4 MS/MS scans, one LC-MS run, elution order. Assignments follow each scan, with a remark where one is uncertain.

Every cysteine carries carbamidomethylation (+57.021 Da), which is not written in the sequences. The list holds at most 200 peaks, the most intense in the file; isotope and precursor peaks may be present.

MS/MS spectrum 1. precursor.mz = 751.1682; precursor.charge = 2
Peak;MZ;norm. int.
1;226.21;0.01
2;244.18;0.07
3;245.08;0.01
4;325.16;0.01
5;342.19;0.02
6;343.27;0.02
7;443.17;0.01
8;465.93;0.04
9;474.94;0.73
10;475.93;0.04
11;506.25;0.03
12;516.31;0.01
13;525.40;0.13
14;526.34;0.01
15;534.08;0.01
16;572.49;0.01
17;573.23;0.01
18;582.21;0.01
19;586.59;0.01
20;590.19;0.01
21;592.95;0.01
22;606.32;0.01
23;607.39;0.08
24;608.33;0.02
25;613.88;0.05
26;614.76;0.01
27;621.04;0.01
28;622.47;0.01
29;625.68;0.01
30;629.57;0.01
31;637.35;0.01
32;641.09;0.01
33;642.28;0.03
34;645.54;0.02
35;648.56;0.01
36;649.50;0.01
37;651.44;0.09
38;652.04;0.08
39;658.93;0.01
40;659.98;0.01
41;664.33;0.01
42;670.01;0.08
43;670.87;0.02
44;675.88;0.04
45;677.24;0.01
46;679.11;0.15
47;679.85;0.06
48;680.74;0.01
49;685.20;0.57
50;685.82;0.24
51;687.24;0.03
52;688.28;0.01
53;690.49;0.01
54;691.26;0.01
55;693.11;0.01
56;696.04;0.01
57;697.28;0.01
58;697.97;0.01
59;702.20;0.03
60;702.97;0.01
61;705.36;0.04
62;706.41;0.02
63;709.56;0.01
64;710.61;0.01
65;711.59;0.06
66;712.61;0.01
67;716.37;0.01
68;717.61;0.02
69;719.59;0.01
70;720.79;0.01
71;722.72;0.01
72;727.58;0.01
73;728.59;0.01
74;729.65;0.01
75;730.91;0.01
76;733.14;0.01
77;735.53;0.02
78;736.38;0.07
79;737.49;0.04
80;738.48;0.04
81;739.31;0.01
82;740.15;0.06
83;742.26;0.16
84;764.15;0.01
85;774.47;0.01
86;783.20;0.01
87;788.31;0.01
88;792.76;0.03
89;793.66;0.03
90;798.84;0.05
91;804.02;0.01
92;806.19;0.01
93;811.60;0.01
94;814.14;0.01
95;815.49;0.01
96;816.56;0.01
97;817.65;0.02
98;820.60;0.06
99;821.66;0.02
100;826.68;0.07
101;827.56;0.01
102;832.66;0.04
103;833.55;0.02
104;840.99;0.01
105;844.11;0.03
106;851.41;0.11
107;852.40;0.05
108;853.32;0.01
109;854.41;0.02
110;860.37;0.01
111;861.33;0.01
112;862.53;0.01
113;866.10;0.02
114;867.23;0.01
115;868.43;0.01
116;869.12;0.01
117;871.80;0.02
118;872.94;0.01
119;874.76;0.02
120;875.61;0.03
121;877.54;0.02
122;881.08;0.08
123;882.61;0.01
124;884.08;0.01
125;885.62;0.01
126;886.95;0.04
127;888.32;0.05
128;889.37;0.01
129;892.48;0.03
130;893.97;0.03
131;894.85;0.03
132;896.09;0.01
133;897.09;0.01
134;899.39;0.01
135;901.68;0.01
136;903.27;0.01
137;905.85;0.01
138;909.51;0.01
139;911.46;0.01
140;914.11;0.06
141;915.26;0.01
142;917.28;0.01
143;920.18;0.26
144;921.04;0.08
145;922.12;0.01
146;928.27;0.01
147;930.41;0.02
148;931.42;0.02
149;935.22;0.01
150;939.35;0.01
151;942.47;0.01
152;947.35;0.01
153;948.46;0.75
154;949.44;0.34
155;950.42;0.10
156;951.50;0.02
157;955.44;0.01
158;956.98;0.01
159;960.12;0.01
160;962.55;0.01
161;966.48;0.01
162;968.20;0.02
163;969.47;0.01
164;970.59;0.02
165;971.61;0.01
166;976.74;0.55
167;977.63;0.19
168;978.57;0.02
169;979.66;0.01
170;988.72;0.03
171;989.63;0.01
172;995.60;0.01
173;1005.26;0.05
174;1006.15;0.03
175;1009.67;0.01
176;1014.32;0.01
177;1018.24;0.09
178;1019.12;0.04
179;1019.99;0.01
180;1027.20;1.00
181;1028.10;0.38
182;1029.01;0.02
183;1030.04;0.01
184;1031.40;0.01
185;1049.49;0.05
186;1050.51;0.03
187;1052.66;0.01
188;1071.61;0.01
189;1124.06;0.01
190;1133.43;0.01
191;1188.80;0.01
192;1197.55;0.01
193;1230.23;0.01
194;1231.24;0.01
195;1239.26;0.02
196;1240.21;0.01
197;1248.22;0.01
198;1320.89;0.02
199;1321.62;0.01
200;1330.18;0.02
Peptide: none found

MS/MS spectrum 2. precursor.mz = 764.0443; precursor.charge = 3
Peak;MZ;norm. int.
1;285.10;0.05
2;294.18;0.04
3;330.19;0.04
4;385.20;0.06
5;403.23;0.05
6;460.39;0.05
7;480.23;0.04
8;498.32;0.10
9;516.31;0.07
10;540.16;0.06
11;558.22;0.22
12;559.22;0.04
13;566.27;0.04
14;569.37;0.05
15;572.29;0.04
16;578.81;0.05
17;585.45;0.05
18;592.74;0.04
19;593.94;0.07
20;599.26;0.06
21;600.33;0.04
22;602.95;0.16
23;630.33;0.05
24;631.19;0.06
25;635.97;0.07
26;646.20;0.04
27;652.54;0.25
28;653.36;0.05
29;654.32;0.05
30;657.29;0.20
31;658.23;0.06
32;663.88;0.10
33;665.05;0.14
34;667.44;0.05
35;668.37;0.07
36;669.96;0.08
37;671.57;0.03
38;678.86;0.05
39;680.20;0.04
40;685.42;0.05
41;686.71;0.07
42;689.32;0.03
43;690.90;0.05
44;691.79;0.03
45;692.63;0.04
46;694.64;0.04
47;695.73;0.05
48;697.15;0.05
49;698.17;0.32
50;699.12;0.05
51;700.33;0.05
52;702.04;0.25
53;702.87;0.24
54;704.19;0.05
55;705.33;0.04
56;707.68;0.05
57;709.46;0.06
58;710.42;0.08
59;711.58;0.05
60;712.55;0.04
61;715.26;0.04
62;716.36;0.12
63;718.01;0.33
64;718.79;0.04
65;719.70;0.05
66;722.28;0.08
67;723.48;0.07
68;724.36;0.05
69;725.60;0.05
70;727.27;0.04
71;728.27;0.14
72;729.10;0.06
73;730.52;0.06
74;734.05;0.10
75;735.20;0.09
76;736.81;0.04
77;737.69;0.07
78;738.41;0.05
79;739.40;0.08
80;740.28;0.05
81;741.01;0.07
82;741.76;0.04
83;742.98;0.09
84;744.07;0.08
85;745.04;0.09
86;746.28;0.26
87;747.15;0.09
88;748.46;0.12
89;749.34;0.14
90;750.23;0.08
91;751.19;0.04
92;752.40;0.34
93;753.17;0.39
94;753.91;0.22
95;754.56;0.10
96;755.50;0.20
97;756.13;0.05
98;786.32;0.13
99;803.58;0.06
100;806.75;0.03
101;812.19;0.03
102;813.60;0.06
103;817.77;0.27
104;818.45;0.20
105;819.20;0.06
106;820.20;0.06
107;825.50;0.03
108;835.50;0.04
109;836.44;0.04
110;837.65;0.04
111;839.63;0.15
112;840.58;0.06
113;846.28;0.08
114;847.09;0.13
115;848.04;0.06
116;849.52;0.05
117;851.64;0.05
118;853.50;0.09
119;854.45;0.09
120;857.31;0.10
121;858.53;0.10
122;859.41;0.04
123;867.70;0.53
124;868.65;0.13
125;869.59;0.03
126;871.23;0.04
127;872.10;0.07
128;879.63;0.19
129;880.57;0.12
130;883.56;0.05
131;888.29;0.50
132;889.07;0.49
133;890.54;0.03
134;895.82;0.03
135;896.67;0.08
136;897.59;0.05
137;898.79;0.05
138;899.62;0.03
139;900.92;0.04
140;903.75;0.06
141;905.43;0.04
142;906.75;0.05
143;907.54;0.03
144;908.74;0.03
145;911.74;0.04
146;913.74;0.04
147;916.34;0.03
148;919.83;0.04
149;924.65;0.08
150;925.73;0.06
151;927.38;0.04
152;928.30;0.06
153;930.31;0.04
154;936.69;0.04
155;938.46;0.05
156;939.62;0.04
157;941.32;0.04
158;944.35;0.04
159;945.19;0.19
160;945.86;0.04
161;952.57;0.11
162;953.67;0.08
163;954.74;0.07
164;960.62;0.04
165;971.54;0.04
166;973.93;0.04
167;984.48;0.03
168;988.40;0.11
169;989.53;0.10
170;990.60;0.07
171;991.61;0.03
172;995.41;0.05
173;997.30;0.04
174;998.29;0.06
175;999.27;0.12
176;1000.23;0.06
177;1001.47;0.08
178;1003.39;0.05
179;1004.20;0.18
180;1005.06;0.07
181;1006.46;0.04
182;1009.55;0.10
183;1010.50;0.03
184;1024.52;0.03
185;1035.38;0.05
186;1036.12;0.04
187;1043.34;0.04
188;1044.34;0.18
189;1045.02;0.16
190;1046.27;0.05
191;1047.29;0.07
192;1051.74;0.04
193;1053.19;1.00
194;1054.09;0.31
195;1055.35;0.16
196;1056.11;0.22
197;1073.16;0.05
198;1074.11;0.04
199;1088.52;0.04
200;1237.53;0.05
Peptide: not identified

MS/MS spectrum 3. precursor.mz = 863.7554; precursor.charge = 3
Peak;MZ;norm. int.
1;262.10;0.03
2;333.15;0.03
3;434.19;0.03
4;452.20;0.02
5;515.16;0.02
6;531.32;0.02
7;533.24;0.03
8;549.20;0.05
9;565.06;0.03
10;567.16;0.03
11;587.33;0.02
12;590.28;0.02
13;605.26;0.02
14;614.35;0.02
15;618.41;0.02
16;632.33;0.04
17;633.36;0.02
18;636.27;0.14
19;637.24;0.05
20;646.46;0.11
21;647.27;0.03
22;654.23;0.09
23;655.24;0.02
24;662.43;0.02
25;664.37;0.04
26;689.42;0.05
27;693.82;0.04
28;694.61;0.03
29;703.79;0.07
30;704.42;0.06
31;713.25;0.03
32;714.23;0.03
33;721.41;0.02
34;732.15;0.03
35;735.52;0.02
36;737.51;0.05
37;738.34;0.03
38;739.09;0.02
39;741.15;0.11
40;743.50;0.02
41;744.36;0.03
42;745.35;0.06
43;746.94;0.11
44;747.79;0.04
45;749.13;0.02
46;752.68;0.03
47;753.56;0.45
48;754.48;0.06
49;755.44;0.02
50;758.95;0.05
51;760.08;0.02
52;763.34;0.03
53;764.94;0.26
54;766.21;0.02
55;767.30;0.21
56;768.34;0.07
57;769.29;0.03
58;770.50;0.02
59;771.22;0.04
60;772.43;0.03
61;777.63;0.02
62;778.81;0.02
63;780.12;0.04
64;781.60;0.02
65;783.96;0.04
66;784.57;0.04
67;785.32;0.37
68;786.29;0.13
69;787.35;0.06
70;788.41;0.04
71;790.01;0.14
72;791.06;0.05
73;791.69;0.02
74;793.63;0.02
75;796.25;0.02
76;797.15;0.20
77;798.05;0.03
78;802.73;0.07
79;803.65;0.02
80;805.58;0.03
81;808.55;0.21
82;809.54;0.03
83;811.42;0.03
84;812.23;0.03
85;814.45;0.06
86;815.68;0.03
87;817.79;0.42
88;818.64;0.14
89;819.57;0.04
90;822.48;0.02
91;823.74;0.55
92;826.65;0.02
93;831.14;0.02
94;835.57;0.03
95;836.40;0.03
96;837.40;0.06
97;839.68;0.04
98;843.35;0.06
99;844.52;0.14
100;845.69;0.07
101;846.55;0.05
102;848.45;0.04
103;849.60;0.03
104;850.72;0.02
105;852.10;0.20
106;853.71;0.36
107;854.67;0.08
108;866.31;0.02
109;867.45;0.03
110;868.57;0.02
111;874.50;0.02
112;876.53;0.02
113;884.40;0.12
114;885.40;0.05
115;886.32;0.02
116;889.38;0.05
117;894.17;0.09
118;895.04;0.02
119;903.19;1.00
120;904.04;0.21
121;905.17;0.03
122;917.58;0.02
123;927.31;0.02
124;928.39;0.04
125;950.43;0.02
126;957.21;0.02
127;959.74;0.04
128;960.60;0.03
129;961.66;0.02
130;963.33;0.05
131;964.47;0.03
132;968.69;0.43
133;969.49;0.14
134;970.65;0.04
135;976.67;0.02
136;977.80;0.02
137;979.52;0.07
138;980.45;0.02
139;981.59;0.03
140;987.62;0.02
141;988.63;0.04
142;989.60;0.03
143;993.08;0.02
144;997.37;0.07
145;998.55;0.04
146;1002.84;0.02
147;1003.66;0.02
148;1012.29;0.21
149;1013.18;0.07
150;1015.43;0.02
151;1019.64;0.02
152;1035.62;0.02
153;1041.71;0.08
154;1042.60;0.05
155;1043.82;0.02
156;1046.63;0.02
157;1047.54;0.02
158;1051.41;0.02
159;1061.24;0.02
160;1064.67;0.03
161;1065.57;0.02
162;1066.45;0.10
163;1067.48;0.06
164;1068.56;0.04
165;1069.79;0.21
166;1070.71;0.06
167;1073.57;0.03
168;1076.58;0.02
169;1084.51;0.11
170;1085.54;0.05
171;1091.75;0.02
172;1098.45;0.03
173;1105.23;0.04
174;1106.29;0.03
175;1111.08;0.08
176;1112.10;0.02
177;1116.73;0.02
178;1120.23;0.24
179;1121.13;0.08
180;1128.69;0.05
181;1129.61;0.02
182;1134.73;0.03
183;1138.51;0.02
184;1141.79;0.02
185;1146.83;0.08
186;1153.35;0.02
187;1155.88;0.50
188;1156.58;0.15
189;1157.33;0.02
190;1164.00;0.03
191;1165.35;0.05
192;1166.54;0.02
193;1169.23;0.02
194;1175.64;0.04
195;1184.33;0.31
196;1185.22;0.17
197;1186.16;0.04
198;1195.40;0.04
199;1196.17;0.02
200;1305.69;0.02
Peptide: unassigned

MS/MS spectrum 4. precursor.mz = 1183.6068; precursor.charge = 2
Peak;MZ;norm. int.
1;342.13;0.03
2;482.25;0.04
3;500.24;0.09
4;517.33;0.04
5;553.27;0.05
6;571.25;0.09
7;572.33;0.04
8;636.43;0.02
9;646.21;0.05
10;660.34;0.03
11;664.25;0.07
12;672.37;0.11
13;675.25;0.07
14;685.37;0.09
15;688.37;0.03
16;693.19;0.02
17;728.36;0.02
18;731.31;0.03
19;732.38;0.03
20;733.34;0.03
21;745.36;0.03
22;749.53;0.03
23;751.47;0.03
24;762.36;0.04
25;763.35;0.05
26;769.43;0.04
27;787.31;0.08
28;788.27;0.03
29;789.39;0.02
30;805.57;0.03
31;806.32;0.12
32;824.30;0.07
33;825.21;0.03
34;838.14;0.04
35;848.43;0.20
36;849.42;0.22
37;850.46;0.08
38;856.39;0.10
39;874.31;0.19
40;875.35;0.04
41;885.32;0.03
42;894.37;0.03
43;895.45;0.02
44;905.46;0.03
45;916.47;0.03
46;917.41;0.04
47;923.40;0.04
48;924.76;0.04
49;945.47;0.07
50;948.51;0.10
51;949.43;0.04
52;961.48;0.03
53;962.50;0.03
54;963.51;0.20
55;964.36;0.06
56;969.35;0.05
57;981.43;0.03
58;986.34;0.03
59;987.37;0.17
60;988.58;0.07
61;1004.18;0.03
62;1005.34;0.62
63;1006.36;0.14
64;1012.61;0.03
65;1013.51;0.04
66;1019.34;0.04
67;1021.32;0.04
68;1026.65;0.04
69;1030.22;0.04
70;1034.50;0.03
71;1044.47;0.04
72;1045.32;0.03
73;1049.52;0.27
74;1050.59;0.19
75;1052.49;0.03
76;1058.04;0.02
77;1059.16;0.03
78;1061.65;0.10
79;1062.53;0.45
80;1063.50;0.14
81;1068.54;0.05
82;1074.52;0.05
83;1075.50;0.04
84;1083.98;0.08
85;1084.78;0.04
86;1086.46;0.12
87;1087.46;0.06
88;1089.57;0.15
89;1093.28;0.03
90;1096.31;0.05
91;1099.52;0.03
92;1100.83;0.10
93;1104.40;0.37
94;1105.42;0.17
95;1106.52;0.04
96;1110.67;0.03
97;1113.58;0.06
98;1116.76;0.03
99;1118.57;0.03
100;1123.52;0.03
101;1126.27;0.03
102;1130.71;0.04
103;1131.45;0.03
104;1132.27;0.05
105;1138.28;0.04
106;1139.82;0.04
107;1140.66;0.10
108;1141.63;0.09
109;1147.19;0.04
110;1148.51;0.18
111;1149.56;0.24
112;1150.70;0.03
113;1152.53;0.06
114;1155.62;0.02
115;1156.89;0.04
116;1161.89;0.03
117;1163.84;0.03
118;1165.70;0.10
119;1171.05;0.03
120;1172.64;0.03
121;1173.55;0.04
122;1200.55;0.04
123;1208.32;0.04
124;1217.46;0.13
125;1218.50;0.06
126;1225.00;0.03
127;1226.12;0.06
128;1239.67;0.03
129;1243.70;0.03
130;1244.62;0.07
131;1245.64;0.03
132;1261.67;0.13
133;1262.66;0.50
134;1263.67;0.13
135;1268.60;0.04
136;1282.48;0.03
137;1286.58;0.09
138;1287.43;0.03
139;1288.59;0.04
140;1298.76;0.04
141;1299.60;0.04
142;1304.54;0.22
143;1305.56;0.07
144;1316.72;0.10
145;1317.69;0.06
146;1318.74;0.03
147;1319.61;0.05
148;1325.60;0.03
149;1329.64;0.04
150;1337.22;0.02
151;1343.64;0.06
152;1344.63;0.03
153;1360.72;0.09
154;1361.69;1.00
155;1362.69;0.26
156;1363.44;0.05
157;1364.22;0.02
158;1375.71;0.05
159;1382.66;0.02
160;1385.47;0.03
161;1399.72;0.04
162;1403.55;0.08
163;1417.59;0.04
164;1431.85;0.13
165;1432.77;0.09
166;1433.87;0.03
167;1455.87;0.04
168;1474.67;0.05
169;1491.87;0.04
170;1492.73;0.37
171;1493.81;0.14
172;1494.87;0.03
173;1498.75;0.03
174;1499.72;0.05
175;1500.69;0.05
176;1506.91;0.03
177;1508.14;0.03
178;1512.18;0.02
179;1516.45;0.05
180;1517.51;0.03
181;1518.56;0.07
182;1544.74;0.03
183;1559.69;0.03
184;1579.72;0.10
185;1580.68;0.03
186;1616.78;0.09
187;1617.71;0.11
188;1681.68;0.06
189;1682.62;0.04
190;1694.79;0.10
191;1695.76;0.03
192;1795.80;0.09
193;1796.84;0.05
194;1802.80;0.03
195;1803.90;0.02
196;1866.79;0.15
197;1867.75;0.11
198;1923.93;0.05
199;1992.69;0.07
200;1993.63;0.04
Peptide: LVETGFCRVGQAGLELLSSSDK (0.30) or other (0.70)
Peaks accounted for:
342.13  b3
482.25  b5-H2O
500.24  b5
731.31  y7-H2O
945.47  b8-H2O
963.51  b8
964.36  b8 iso1
1034.50  a9
1044.47  b9-H2O
1062.53  b9
1063.50  b9 iso1
1286.58  y13-H2O
1287.43  y13-H2O iso1
1304.54  y13
1305.56  y13 iso1
1375.71  b13
1403.55  y14
1559.69  y15
1617.71  b15
1866.79  y17
1867.75  y17 iso1
1923.93  y18

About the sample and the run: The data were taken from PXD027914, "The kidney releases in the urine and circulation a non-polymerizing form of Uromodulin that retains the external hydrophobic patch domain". Origin (species): Homo sapiens. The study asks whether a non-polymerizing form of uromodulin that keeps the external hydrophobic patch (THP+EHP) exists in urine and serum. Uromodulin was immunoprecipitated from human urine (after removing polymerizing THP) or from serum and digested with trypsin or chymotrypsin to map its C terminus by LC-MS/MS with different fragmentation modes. The protein sample was treated with trypsin for digestion. Which fragmentation method? CID. Low-resolution MS/MS; allow 0.5 m/z on fragment masses.